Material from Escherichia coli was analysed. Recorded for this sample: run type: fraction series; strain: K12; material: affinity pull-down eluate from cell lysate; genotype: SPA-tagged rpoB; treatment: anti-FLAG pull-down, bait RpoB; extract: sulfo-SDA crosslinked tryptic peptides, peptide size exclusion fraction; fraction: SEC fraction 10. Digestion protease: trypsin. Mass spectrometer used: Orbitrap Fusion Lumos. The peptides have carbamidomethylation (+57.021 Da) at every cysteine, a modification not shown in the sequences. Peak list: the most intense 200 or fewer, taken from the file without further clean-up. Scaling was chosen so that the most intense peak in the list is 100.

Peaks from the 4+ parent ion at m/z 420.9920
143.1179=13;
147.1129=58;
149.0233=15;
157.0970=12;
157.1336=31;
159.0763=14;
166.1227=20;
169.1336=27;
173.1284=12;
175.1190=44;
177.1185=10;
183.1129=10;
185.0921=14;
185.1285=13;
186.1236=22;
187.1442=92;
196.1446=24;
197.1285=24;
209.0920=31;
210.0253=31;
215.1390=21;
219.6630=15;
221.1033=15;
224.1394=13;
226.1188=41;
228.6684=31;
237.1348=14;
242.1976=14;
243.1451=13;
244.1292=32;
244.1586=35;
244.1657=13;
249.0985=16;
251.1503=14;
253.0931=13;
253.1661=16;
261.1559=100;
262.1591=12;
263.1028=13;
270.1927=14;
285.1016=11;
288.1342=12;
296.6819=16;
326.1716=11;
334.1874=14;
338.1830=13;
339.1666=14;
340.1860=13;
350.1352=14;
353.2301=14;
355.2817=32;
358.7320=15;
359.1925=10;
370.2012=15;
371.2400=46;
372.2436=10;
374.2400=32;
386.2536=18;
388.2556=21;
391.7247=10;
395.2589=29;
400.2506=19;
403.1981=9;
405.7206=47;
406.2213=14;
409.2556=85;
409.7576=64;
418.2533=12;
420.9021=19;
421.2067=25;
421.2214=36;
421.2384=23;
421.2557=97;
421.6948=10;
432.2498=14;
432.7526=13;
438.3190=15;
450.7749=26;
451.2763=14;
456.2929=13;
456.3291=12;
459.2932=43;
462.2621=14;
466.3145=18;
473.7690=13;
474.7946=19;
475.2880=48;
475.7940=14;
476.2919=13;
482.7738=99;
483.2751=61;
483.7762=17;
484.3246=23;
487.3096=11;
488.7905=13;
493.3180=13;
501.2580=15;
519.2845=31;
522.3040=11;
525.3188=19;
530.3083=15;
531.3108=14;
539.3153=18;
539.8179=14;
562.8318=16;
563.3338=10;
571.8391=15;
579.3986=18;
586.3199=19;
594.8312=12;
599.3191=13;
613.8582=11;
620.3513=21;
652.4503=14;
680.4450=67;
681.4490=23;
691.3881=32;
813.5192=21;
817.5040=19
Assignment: TIRIPVHM(ox)IETINK
P(correct): 99%
PTMs: oxidation on M8 | Backbone bonds with an ion: 11 of 13 | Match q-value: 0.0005 | Source protein: RNA polymerase sigma factor RpoD (rpoD, P00579) | Position in protein: 449-462 | Stretches of unproven order: T1-I2, P5-V6
Fragment ions: 261.16 is y2, 482.77 is b8++, 187.14 is a2, 409.26 is b7++, 680.45 is b6, 409.76 is b7++ isotope, 483.28 is b8++ isotope, 147.11 is y1, 475.29 is y4, 371.24 is b3, 244.13 is y2-NH3, 374.24 is y3, 197.13 is b2-H2O, 681.45 is b6 isotope, 484.32 is b4, 186.12 is b3++, 215.14 is b2, 817.50 is b7, 400.25 is b7-H2O++, 586.32 is y5-H2O, 539.32 is b9++, 466.31 is b4-H2O, 483.78 is b8++ 2nd isotope, 501.26 is y8++, 530.31 is b9-H2O++, 539.82 is b9++ isotope, 334.19 is internal-PVH, 270.19 is internal-IR, 242.20 is internal-IR-CO, 353.23 is b3-H2O, 237.13 is internal-VH, 652.45 is a6, 243.15 is y2-H2O, 599.32 is y10++, 473.77 is b8-H2O++, 476.29 is y4 isotope, 456.33 is a4, 594.83 is b10-H2O++, 262.16 is y2 isotope, 285.10 is internal-HM(ox), 177.12 is b3-H2O++, 372.24 is b3 isotope
Probable co-eluting peptide: AIQHGLAIAAGIK (3+), giving 185.13 is b2, 388.26 is y4, 459.29 is y5, 620.35 is b6, 691.39 is b7, 813.52 is y9